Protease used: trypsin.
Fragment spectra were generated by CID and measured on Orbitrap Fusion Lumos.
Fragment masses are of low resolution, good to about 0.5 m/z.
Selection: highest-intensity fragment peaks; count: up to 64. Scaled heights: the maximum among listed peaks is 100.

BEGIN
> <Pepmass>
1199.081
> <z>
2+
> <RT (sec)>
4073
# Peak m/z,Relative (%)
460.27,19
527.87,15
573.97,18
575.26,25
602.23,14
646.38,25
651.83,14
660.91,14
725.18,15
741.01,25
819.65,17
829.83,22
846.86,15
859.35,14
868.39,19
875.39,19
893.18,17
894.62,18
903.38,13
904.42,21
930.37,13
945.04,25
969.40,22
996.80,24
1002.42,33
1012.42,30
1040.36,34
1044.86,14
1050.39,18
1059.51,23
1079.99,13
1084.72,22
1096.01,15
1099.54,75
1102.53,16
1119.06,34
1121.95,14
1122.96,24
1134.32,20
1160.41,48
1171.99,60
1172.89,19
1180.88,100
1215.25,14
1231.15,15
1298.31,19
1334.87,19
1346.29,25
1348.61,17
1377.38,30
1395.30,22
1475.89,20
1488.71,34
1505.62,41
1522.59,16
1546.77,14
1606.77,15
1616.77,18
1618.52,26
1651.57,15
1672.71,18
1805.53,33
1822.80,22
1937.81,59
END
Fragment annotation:
  460.27 y4
  575.26 y5
  646.38 y6
  875.39 y9
  1012.42 y10
  1099.54 y11
  1505.62 y14
  903.38 y17++
  1522.59 b13
  1822.80 b17
  1937.81 b18
  969.40 b18++
  1002.42 b9-H2O
Likeliest peptide: ELYSVSNVQYDSHGATADISLK
Match confidence: 99%
Alternative assignments: none
Modifications: none; Chemical formula: C104H161N27O38; Share of listed intensity explained: 26%; Protein: Sucrase-isomaltase, intestinal (Mgam, A0A571BF69); Protein's organism: Mus musculus; Observed mass: 2396.147 Da